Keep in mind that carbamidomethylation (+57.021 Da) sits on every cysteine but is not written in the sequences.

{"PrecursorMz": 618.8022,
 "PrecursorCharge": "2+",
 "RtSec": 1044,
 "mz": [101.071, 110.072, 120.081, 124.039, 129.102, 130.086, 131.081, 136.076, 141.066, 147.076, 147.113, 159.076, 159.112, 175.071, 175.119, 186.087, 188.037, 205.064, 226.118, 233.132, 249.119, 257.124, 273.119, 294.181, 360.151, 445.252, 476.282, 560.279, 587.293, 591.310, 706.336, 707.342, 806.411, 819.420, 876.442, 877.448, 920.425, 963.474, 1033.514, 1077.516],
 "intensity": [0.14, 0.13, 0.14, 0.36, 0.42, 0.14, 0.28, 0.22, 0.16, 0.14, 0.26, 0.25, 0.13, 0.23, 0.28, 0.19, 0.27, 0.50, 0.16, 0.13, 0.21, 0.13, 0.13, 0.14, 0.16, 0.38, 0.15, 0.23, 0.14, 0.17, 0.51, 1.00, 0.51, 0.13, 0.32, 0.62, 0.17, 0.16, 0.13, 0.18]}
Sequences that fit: {"SSGQAVFDGNVR": "confident"}
Modifications: none | Molecular formula: C51H81N17O19 | Monoisotopic mass: 1235.5895 Da | Error: +0.3 ppm | Bond coverage: 7 of 11 | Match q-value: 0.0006 | Precursor neutral mass: 1235.590 Da | Termini: one end was not made by the enzyme
Ions assigned:
ion	m/z
imm Q	101.071
imm F	120.081
a_2	147.076
b_2	175.071
y_1	175.119
int GQA	257.124
int SGQ	273.119
b_4	360.151
y_4	445.252
y_5	560.279
y_6	707.342
y_7	806.411
y_8	877.448

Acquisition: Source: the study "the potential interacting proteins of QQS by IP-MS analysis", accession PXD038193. Origin (species): Arabidopsis thaliana. The sample: material: anthers; time: flower stage 12-15; genotype: wild type; extract: anti-FLAG immunoprecipitation. Cleavage enzyme: trypsin. MS/MS on LTQ, fragmentation by HCD.